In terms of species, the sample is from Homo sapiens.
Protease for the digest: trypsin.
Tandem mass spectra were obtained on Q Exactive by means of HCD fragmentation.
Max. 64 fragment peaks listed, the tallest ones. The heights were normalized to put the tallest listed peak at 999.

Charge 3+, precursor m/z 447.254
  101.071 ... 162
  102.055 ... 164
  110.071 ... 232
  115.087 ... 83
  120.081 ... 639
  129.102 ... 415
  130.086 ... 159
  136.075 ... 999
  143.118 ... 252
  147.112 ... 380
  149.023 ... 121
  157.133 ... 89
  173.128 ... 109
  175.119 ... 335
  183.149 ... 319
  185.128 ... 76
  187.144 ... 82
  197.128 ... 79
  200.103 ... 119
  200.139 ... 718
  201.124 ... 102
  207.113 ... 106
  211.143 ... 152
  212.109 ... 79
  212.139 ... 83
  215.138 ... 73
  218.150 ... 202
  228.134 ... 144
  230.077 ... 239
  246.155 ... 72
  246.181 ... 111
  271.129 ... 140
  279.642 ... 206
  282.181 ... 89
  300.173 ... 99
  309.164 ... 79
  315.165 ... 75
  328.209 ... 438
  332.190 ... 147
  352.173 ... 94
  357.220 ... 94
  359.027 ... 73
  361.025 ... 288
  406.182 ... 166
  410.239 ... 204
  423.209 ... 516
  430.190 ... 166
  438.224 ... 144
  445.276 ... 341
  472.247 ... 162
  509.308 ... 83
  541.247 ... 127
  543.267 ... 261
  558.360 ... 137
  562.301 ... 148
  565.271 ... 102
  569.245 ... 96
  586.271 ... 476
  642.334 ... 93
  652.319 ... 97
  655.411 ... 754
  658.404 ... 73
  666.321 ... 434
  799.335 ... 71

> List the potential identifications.
HGR[Deamidated]AYVPIAQVK, probability 0.90

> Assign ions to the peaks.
{"101.07": "Imm-Q", "110.07": "Imm-H", "129.10": "y1-18", "130.09": "y1-17", "136.08": "Imm-Y", "147.11": "y1", "212.11": "b4^2", "246.18": "y2", "282.18": "int(PIA)", "328.21": "y6^2", "352.17": "b3", "406.18": "b4-17", "410.24": "int(PIAQ)", "423.21": "b4", "445.28": "y4", "509.31": "int(PIAQV)", "558.36": "y5", "569.25": "b5-17", "586.27": "b5", "655.41": "y6"}